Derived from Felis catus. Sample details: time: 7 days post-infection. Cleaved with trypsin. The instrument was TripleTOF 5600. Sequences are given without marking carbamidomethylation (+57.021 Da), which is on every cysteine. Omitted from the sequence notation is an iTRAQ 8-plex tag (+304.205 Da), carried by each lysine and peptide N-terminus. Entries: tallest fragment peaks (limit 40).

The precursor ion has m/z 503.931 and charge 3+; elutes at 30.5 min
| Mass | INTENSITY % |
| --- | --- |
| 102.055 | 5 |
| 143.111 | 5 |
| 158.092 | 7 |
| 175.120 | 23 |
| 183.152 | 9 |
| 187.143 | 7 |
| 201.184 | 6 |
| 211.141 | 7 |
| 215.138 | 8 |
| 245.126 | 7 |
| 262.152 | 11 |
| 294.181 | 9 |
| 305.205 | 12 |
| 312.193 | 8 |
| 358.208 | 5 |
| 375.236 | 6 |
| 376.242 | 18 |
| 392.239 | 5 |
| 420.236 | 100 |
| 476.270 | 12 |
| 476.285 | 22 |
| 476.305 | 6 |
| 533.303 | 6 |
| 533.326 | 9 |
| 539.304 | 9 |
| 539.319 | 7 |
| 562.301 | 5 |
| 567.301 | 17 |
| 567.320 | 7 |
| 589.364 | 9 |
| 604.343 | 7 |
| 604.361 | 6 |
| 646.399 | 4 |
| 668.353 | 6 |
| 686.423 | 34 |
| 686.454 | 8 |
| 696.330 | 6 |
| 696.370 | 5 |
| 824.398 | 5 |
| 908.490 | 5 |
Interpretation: DFEQPLTISR, 90%
Modified residues: only the fixed ones | Monoisotopic mass: 1508.8142 Da | Explained intensity: 66% | Source protein: PDZ and LIM domain 1 (PDLIM1, A0ABI7XWP8) | Position in protein: 57-66 | Species: Felis catus | Residues the ladder does not order: E3-Q4
Explained peaks:
- 175.120: y_1
- 262.152: y_2
- 375.236: y_3
- 476.285: y_4
- 589.364: y_5
- 686.423: y_6
- 420.236: b_1
- 567.301: b_2
- 824.398: b_4
- 158.092: y_1-NH3
- 245.126: y_2-NH3
- 358.208: y_3-NH3
- 392.239: a_1
- 539.319: a_2
- 668.353: a_3
- 187.143: internal LT-CO
- 215.138: internal LT
- 294.181: internal PLT-H2O
- 312.193: internal PLT
- 102.055: Imm-E